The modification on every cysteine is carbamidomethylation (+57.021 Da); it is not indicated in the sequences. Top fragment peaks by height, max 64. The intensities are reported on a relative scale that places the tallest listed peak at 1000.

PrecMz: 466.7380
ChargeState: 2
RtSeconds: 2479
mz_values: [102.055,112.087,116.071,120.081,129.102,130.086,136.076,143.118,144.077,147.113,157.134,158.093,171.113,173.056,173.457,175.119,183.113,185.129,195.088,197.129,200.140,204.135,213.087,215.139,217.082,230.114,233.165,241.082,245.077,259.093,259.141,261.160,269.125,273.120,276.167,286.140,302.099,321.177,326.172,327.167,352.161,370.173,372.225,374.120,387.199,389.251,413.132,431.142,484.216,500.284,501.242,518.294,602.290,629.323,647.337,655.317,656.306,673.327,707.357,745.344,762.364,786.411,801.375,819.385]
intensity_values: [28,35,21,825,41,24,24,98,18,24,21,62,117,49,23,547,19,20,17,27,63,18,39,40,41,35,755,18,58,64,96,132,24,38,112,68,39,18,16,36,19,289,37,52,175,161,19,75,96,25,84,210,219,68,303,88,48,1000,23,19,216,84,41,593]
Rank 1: LGDEEITR - high
Theoretical neutral mass: 931.4611 Da
Precursor error: +0.4 ppm
Explained intensity: 39%
Bonds covered: 7 of 7
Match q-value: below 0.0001
From protein: DNA-directed RNA polymerase subunit beta (rpoB, Q8RHI6)
Residues: 796-803
Measured neutral mass: 931.461 Da
Residues the ladder does not order: none
Fragment matches: [(102.055, "imm. E"), (112.087, "imm. R-NH3"), (143.118, "a2"), (158.093, "y1-NH3"), (171.113, "b2"), (175.119, "y1"), (259.141, "y2-NH3"), (276.167, "y2"), (286.140, "b3"), (302.099, "int(GDE)"), (372.225, "y3-NH3"), (374.120, "int(DEE)"), (389.251, "y3"), (431.142, "int(GDEE)"), (500.284, "y4-H2O"), (518.294, "y4"), (629.323, "y5-H2O"), (647.337, "y5"), (745.344, "y6-NH3"), (762.364, "y6"), (801.375, "y7-H2O"), (819.385, "y7")]
Likely co-fragmented peptide: FIATNPDR, 2+, precursor 467.24. Ions: b2 261.160, y3 387.199, y4 501.242, y5 602.290, y6 673.327, y7 786.411

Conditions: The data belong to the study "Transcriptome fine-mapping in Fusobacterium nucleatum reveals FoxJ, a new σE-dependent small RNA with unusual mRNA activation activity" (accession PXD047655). Derived from Fusobacterium nucleatum subsp. nucleatum ATCC 23726. Sample details: strain: ATCC 23726; material: cells; genome: NZ_CP028109.1. Enzyme: trypsin. The instrument was Orbitrap Fusion, and the fragmentation method was HCD.